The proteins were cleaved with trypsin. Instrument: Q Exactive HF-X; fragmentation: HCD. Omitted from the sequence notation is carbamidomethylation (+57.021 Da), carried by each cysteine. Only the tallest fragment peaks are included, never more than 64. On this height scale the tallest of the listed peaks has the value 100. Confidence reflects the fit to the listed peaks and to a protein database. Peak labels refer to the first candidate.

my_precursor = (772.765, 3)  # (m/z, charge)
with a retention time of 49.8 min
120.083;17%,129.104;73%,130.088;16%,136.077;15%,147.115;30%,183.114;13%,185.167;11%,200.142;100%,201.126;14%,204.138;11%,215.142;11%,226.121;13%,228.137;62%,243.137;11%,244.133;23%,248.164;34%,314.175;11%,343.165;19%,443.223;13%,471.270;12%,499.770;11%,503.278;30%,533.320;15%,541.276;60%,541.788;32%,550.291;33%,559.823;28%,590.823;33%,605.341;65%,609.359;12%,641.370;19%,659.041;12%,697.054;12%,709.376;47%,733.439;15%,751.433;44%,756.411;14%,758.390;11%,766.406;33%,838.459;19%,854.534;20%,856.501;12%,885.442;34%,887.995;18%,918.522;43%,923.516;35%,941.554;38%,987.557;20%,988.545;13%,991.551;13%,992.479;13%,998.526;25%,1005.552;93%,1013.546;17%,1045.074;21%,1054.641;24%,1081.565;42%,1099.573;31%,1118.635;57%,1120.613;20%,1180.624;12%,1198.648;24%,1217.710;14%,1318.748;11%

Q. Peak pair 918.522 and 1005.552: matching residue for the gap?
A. The separation is 87.030, consistent with serine (S) at residue mass 87.032.

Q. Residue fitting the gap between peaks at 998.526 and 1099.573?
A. Peak-to-peak difference 101.047; matches threonine (T), residue mass 101.048.

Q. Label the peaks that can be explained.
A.
mz,ion
147.115,y1 +K
248.164,y2 +T
605.341,y5 +PM[Oxidation]I
733.439,y6 +K
918.522,y8 +GQ
1005.552,y9 +S
503.278,y9++
1118.635,y10 +I
559.823,y10++
1217.710,y11 +V
609.359,y11++
1318.748,y12 +T
838.459,y15++ +DEL
887.995,y16++ +V
923.516,y17++ +A
987.557,y18++ +K
1045.074,y19++ +D
697.054,y19+++
228.137,b2 +NL
343.165,b3 +D
641.370,b6 +KAV
885.442,b8 +DE
443.223,b8++
998.526,b9 +L
499.770,b9++
1099.573,b10 +T
550.291,b10++
1198.648,b11 +V
129.104,y1-H2O
130.088,y1-NH3
941.554,y9-CH4SO
1054.641,y10-CH4SO
1081.565,b10-H2O
1180.624,b11-H2O
590.823,b11-H2O++
200.142,a2
751.433,precursor-CH4SO+++
183.114,internal-TV-H2O
201.126,internal-TV
215.142,internal-LT
243.137,internal-EL
244.133,internal-DK

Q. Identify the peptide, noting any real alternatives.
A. NLDKAVDELTVISGQKPM[Oxidation]ITK
Assignment confidence: confident, 99%